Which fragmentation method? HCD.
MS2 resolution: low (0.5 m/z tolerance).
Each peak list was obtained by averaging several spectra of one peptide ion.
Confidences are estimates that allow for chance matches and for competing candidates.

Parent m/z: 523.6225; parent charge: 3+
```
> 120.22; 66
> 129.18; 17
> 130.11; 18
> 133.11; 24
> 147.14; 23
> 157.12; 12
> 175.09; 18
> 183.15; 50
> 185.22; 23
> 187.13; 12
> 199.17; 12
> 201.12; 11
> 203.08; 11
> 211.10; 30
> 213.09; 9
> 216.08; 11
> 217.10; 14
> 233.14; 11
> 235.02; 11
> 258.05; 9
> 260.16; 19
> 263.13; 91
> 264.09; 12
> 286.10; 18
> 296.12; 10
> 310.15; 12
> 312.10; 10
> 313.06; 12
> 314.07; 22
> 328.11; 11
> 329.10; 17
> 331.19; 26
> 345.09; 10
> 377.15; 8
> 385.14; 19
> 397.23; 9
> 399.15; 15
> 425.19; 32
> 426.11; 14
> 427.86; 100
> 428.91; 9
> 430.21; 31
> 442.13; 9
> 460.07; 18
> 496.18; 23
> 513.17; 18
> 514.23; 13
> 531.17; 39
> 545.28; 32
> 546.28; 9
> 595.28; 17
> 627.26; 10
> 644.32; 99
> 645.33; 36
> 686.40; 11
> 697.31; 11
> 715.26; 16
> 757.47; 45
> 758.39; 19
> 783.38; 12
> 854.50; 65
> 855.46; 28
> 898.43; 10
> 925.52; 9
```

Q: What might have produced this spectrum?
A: DSQEALAPLVDVALK, 99%

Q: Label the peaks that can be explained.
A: y1 = 147.14, a2 = 175.09, b2 = 203.08, y2 = 260.16, b3-H2O = 313.06, b3-NH3 = 314.07, y3 = 331.19, y8(2+) = 427.86, y4 = 430.21, b4-H2O = 442.13, b4 = 460.07, b5-H2O or b10(2+) = 513.17, b5 = 531.17, y5 = 545.28, y5 isotope = 546.28, b6-NH3 or y6-NH3 = 627.26, y6 = 644.32, y6 isotope = 645.33, b7-H2O = 697.31, b7 = 715.26, y7 = 757.47, y7 isotope = 758.39, y8 = 854.50, y8 isotope = 855.46, y9 or b9 = 925.52

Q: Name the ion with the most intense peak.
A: For m/z 427.86, the assignment is y8(2+): the last 8 residues (PLVDVALK), charge 2+.

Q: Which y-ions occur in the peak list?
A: y1, y2, y3, y4, y5, y6, y7 and y8.

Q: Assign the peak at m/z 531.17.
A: You are looking at b5 at m/z 531.17, which corresponds to the first 5 residues (DSQEA), charge 1+.